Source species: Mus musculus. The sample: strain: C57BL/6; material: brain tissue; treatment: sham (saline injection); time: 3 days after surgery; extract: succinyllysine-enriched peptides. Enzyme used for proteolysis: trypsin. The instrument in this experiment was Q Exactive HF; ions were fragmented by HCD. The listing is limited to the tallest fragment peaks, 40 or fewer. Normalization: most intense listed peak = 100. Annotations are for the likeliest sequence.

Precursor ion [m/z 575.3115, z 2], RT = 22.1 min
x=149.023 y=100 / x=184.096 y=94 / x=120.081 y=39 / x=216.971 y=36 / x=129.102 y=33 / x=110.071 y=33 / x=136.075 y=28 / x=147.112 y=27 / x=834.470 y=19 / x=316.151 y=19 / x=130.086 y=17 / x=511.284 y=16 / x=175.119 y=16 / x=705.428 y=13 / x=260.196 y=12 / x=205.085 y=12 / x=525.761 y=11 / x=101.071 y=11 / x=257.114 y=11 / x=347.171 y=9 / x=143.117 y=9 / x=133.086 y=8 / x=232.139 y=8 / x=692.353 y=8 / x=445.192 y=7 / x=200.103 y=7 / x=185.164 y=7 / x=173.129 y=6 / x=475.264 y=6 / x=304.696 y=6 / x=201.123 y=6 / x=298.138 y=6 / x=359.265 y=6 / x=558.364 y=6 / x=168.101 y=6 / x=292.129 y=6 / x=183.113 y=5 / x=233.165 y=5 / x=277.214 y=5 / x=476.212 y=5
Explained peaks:
- 147.112: y1
- 260.196: y2
- 359.265: y3
- 558.364: y5
- 705.428: y6
- 834.470: y7
- 316.151: b2
- 445.192: b3
- 129.102: y1-H2O
- 130.086: y1-NH3
- 298.138: b2-H2O
- 347.171: int. FAQ
- 476.212: int. EFAQ
- 101.071: imm(Q)
- 120.081: imm(F)
Peptide: SK[+100.0160]EFAQVIK
Match probability: 99%
Formula: C52H84N12O17
Theoretical neutral mass: 1148.6077 Da
Mass error: +0.6 ppm
Backbone bonds with an ion: 6 of 8
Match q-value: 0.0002
Protein: Fumarate hydratase, mitochondrial (Fh, P97807)
Residues the ladder does not order: S1-K2, A5-Q6